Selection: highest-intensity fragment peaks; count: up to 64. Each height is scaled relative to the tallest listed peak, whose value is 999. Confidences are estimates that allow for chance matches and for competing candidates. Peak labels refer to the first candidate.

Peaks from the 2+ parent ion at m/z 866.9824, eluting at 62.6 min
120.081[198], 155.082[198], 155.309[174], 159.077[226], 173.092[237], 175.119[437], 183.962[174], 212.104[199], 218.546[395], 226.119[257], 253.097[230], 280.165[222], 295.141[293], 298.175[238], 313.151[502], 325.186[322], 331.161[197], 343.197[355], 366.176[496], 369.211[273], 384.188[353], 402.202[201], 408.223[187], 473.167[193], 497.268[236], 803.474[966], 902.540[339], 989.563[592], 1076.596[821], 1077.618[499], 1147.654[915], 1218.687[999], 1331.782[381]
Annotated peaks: y1 +R 175.119 | y7 803.474 | y8 +V 902.540 | y9 +S 989.563 | y10 +S 1076.596 | y11 +A 1147.654 | y12 +A 1218.687 | y13 +L 1331.782 | b2 +AT 173.092 | b4 +AS 331.161 | b5 +A 402.202 | b2-H2O 155.082 | b3-H2O 226.119 | b4-H2O 313.151 | b5-H2O 384.188 | b6-H2O 497.268 | internal-AS 159.077 | internal-PSL-H2O 280.165 | internal-PSL 298.175 | internal-ASAL 343.197 | imm F 120.081
Call: ATASALAASSVPSLLFAR
Certainty: 99%
Precursor mass error: -1.0 ppm | Backbone bonds with an ion: 10 of 17 | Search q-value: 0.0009 | Neutral mass: 1731.950 Da | Peptide ends: one end was not made by the enzyme | Order taken from the database: A1-T2, A3-S4, P12-A17

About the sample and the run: Sample conditions: material: conidial surface peptides (trypsin shaving); medium: potato dextrose agar. The peptides result from digestion with trypsin. Acquired on Q Exactive HF.